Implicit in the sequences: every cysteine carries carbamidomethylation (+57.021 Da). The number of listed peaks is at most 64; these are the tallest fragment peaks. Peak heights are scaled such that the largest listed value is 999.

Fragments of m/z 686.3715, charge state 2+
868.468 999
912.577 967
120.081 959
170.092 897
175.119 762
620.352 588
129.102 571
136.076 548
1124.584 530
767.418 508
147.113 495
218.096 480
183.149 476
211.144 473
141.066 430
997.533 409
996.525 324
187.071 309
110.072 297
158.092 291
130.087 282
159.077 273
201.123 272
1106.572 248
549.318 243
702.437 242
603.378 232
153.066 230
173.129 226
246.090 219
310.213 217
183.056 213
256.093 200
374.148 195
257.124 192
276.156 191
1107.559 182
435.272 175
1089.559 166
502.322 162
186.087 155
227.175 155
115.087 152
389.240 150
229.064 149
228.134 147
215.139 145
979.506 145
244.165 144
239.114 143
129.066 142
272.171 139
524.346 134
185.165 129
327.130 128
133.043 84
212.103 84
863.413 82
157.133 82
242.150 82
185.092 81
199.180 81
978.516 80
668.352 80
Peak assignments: 129.102 [y1-H2O]; 130.087 [y1-NH3]; 147.113 [y1]; 159.077 [a2]; 187.071 [b2]; 276.156 [y2]; 389.240 [y3]; 502.322 [y4]; 603.378 [y5]; 702.437 [y6]; 912.577 [y8]
Assignment: ADDGTPLVTLLEK, high, 99%
Mods: none | Monoisotopic mass: 1370.7293 Da | Mass error: -0.6 ppm | Explained intensity: 21% | Backbone bonds with an ion: 8 of 12 | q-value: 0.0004 | Organism: Spodoptera frugiperda | Neutral mass: 1370.728 Da

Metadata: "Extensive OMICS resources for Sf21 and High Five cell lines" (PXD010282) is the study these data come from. The study's record names Spodoptera frugiperda and Trichoplusia ni. Sample conditions: strain: Sf21; material: cells; extract: tryptic peptides, high pH reversed-phase prefractionated; method: MaxQuant Andromeda peak list, HCD FTMS. The peptides come from proteins digested with trypsin. The software merged each recognised isotope cluster into one peak at charge 1.